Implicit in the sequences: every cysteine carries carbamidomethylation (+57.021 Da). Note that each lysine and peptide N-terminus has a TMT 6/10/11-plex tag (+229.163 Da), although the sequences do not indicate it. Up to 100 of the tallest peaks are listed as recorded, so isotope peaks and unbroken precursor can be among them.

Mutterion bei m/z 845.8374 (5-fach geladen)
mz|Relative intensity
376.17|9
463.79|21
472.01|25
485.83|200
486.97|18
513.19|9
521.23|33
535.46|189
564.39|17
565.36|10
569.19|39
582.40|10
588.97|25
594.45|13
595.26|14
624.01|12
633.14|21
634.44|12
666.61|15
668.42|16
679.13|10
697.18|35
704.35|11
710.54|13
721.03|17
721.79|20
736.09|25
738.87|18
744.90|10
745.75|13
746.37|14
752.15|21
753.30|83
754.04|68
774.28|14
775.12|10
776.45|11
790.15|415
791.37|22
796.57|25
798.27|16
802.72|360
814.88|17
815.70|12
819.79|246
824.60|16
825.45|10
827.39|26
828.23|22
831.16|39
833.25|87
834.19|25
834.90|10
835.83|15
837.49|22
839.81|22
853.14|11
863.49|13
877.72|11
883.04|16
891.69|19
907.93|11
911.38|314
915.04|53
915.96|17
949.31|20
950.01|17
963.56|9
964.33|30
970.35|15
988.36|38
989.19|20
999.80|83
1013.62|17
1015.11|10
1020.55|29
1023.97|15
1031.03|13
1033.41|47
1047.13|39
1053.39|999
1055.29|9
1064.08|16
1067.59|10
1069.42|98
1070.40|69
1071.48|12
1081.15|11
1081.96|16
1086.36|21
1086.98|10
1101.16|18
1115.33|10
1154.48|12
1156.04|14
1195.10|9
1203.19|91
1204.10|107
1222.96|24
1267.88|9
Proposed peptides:
- AAFGGAEHVPPELWEPFYTDQYAQEHVKPPVTR	99%
PTMs: only the fixed ones
Error: +0.7 ppm
Bond coverage: 11 of 32
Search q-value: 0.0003
Protein: Calmodulin-regulated spectrin-associated protein 3 (Camsap3, Q80VC9)
Position in protein: 44-76
Annotation: 472.01: y4, 569.19: y5, 463.79: y6(2+), 827.39: y12(2+), 999.80: y15(2+), 1203.19: y18(2+), 802.72: y18(3+), 633.14: b5, 833.25: b7, 485.83: b8(2+), 1069.42: b9, 535.46: b9(2+), 753.30: b13(2+), 911.38: b15(2+), 834.19: b7+i, 1070.40: b9+i

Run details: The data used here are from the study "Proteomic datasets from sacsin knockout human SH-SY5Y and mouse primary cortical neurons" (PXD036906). The sample originates from Mus musculus. Digestion: trypsin. Fragmentation: CID. Expect fragment mass errors of up to 0.5 m/z.